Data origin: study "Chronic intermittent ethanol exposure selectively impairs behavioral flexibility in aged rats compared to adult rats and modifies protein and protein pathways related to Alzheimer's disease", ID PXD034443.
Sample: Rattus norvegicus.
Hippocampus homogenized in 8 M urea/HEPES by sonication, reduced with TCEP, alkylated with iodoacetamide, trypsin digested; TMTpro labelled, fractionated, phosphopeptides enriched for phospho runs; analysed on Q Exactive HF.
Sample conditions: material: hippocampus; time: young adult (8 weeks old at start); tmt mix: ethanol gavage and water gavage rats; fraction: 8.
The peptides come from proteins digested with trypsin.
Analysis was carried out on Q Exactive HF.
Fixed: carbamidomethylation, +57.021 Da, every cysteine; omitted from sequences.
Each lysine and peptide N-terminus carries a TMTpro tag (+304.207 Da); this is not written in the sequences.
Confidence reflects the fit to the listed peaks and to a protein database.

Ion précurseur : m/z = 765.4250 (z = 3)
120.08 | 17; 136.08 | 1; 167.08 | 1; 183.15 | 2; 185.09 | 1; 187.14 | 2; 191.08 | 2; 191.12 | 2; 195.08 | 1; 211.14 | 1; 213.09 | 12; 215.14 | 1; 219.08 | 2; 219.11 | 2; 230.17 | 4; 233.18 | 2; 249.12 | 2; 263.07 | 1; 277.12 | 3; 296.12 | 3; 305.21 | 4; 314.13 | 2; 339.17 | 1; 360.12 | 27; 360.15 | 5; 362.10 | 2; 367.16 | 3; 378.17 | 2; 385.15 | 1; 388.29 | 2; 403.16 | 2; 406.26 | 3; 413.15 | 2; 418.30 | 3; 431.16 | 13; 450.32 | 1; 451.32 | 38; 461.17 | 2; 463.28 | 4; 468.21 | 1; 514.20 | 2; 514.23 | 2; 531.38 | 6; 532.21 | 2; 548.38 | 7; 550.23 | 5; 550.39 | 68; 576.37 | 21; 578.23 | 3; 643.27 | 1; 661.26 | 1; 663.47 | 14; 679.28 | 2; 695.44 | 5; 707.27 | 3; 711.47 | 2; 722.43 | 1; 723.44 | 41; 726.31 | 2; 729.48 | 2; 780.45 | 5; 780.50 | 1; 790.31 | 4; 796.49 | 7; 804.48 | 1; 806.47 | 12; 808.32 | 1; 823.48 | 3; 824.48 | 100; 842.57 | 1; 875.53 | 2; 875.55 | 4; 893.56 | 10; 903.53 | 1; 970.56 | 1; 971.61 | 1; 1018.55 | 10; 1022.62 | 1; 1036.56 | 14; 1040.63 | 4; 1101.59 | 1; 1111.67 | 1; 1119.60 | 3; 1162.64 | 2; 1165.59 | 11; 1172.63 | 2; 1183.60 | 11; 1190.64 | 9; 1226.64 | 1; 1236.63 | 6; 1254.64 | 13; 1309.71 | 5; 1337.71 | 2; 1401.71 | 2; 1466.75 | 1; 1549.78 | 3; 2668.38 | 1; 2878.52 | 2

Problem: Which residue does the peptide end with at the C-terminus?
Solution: Lysine, K.

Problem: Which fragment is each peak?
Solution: [(451.32, "y1"), (550.39, "y2"), (663.47, "y3"), (893.56, "y5"), (1040.63, "y6"), (1111.67, "y7"), (406.26, "b1"), (463.28, "b2"), (576.37, "b3"), (723.44, "b4"), (824.48, "b5"), (1036.56, "b7"), (1183.60, "b8"), (1254.64, "b9"), (1401.71, "b10"), (875.55, "y5-H2O"), (1022.62, "y6-H2O"), (806.47, "b5-H2O"), (903.53, "b6-H2O"), (1018.55, "b7-H2O"), (1119.60, "b8-CH4SO"), (1165.59, "b8-H2O"), (1190.64, "b9-CH4SO"), (1236.63, "b9-H2O"), (1337.71, "b10-CH4SO"), (1466.75, "b11-CH4SO"), (548.38, "a3"), (695.44, "a4"), (796.49, "a5"), (1226.64, "a9"), (185.09, "PD-CO internal"), (187.14, "TI-CO internal"), (191.08, "M(+15.99)A-CO internal"), (191.12, "AF-CO internal"), (213.09, "PD internal"), (215.14, "TI internal"), (219.08, "M(+15.99)A internal"), (219.11, "AF internal"), (249.12, "FT internal"), (263.07, "DM(+15.99) internal"), (277.12, "FE internal"), (296.12, "TPD-H2O internal"), (314.13, "TPD internal"), (360.12, "PDM(+15.99) internal"), (360.15, "FET-H2O internal"), (378.17, "FET internal"), (431.16, "PDM(+15.99)A internal"), (461.17, "TPDM(+15.99) internal"), (578.23, "PDM(+15.99)AF internal"), (707.27, "PDM(+15.99)AFE internal"), (120.08, "Imm-F"), (305.21, "tag ion")]

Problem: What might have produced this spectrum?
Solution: TGLFTPDM(+15.99)AFETIVK
Confidence: confident, 99%

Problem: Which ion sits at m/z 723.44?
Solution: m/z 723.44 is due to b4, that is, the first 4 residues (TGLF), charge 1+.

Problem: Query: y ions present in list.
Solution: y1, y2, y3, y5, y6 and y7.

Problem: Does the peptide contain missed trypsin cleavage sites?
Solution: No missed sites.

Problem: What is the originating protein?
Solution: Isoform 5 of Dynamin-1 (Dnm1, P21575-5), residues 400 to 414.